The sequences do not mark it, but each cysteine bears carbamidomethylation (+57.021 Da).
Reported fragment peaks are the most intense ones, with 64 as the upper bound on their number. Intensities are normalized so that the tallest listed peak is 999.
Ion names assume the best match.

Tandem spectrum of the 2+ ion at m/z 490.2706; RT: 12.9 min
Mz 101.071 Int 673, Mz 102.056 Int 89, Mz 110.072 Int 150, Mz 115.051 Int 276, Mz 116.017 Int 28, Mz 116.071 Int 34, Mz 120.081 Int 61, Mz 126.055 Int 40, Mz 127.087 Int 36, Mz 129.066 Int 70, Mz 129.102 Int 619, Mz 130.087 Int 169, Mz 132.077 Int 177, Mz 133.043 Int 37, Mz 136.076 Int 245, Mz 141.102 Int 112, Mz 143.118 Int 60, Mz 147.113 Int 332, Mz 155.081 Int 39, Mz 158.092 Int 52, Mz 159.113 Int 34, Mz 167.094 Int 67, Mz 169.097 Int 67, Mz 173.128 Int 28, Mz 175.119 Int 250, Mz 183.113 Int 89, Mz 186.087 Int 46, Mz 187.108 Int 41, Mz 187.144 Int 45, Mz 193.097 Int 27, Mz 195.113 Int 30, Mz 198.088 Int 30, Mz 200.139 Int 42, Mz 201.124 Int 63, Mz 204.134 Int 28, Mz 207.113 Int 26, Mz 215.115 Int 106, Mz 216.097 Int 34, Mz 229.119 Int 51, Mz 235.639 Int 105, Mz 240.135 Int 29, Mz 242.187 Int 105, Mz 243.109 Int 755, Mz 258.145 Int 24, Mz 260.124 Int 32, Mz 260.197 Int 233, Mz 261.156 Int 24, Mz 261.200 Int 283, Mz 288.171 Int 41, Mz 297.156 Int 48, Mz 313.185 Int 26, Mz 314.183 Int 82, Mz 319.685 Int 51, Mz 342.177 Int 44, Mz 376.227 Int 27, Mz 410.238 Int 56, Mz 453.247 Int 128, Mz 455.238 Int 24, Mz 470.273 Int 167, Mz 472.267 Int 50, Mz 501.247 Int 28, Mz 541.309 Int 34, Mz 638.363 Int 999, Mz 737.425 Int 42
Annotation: 101.07 = immonium Q, 115.05 = b2, 158.09 = y1-NH3, 175.12 = y1, 215.12 = a3, 243.11 = b3, 314.18 = a4, 319.69 = y6 2+, 342.18 = b4, 453.25 = y4-NH3, 470.27 = y4, 541.31 = y5, 638.36 = y6, 737.43 = y7
Candidate: GGQVPAPPTR
Reliability: confident, 99%
Runners-up: none
Modified residues: none; Elemental formula: C42H70N14O13; Calculated monoisotopic mass: 978.5247 Da; Precursor mass error: +2.0 ppm; Bond coverage: 6 of 9; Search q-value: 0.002; Protein match: Scinderin (PAL_GLEAN10021783, L5KNQ4); Location: 502-511; Order not shown by the fragments: P7-T9

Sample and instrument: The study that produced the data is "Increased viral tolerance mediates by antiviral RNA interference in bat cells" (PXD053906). The biological material was derived from Pteropus alecto. The proteins underwent trypsin digestion. These are HCD spectra acquired on Q Exactive HF.